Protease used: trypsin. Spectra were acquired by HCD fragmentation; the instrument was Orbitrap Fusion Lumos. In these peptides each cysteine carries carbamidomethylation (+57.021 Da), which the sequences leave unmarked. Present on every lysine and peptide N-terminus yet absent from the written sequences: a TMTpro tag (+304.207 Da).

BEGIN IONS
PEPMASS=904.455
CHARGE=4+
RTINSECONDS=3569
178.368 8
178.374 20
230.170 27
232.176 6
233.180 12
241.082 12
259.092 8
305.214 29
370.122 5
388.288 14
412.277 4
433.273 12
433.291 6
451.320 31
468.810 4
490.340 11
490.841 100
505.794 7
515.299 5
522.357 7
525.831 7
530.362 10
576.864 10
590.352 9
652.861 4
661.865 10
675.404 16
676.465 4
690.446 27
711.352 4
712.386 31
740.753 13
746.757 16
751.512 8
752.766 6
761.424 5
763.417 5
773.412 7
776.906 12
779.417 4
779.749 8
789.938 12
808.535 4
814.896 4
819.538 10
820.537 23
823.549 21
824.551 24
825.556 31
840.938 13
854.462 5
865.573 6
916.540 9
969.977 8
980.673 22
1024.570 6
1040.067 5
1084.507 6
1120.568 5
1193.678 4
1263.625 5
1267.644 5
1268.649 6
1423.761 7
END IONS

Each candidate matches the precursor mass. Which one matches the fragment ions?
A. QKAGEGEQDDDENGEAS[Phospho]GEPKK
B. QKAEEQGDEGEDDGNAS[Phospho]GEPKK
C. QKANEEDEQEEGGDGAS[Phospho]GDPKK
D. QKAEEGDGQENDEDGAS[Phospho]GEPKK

Candidate C. The b and y ions that match come to 8 for A, 8 for B, 16 for C and 10 for D.

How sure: 99%
Peak annotations:
- 241.082: int EE-H2O
- 259.092: int EE
- 305.214: tag ion
- 433.273: b1
- 433.291: b2++
- 451.320: y1
- 468.810: b3++
- 490.841: y3++
- 525.831: b4++
- 530.362: int PK
- 576.864: y5++
- 590.352: b5++
- 675.404: y8-H3PO4++
- 712.386: b7++
- 761.424: y10-H3PO4++
- 776.906: b8++
- 789.938: y11-H3PO4++
- 840.938: b9++
- 854.462: y12-H3PO4++
- 865.573: b2
- 969.977: b11++
- 980.673: y3
- 1084.507: b14++
- 1423.761: b7